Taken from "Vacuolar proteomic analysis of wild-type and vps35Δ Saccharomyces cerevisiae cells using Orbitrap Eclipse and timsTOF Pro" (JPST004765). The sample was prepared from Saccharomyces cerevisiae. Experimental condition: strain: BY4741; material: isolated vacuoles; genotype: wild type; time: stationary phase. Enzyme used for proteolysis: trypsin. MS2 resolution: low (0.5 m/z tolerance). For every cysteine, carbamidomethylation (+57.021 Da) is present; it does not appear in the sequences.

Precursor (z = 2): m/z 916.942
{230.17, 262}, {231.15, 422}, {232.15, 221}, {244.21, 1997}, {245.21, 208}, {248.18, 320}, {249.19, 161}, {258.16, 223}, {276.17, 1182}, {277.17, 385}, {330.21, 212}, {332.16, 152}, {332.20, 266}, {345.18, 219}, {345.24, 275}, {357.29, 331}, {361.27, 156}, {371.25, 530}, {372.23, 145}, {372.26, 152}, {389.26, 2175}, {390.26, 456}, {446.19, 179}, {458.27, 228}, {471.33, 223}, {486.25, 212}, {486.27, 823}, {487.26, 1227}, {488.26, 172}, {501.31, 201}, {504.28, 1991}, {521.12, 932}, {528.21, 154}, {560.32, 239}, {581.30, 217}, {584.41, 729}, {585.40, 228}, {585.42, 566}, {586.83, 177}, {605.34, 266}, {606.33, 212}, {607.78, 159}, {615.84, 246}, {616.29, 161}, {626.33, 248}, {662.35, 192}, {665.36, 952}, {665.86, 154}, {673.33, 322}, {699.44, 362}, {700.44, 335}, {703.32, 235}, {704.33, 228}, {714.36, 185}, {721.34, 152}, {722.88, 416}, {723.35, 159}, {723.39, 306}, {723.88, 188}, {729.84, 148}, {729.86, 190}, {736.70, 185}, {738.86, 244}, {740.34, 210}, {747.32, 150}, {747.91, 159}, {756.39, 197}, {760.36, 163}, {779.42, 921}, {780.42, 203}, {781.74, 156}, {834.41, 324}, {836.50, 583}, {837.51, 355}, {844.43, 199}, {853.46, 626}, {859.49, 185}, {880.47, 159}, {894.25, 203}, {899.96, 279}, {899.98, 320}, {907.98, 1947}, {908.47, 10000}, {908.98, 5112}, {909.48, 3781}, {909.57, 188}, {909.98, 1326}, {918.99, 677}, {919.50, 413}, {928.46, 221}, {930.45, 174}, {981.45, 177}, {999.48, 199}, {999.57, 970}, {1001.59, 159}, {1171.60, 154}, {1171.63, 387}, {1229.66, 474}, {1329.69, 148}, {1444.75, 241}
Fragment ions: 244.21 -> y2 +PK | 357.29 -> y3 +L | 471.33 -> y4 +N | 584.41 -> y5 +L | 699.44 -> y6 +D | 836.50 -> y7 +H | 999.57 -> y8 +Y | 1171.63 -> y10 +GD | 665.36 -> y12(2+) +TG | 1444.75 -> y13 +D | 722.88 -> y13(2+) | 779.42 -> y14(2+) +I | 276.17 -> b2 +QF | 389.26 -> b3 +I | 504.28 -> b4 +D | 605.34 -> b5 +T | 834.41 -> b8 +GGD | 258.16 -> b2-H2O | 371.25 -> b3-H2O | 486.27 -> b4-H2O | 487.26 -> b4-NH3 | 248.18 -> a2 | 907.98 -> parent-H2O(2+) | 390.26 -> b3 isotope | 488.26 -> b4-NH3 isotope | 585.40 -> y5 isotope | 837.51 -> y7 isotope
Call: QFIDTGGDYHDLNLPK
Certainty: near certain, 99%
Could also be: nothing close
PTMs: none
Cleavages seen: 12 of 15
Species: Saccharomyces cerevisiae
Precursor neutral mass: 1831.869 Da